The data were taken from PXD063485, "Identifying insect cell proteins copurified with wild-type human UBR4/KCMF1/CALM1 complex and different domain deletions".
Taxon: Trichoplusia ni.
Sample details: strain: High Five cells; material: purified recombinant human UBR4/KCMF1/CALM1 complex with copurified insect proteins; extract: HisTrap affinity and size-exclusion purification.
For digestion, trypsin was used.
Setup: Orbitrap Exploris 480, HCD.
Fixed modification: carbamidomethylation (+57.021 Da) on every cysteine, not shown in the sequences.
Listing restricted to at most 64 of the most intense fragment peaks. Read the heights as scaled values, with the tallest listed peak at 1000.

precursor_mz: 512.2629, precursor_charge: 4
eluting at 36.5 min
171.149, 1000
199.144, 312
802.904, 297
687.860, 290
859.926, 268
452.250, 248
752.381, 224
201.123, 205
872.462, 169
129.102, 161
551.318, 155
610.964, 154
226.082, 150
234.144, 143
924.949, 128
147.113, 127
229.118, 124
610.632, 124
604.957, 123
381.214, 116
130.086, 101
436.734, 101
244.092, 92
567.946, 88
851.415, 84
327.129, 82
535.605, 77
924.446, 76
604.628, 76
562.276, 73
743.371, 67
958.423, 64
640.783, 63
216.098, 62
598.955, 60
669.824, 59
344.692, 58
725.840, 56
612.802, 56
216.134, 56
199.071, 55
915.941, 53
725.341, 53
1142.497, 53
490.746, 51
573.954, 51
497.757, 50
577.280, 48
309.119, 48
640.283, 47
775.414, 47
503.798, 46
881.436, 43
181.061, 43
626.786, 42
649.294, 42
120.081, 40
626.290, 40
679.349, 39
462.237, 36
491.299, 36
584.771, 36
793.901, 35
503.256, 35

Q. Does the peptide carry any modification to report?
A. No modification to report.

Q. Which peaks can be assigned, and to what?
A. {"147.11": "y1", "234.14": "y2", "381.21": "y3", "452.25": "y4", "551.32": "y5", "344.69": "y6^2+", "775.41": "y7", "872.46": "y8", "436.73": "y8^2+", "687.86": "y13^2+", "752.38": "y14^2+", "802.90": "y15^2+", "535.61": "y15^3+", "859.93": "y16^2+", "924.45": "y17^2+", "199.14": "b2", "129.10": "y1-H2O", "130.09": "y1-NH3", "216.13": "y2-H2O", "679.35": "y13-NH3^2+", "743.37": "y14-H2O^2+", "793.90": "y15-H2O^2+", "851.42": "y16-NH3^2+", "915.94": "y17-NH3^2+", "171.15": "a2", "201.12": "int(VE-CO)", "216.10": "int(NT)", "226.08": "int(EN-H2O)", "229.12": "int(VE)", "244.09": "int(EN)", "120.08": "immonium F", "924.95": "y17^2+ M+1"}

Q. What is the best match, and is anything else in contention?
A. VVENTEGSRTTPSHVAFSK (0.99)

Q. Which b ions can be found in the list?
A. b2.

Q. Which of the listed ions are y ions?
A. y1, y2, y3, y4, y5, y6, y7, y8, y13, y14, y15, y16 and y17.

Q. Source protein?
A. Heat shock 70 kDa protein cognate 5 (LOC113505692, A0A7E5WTY1), residues 83 to 101.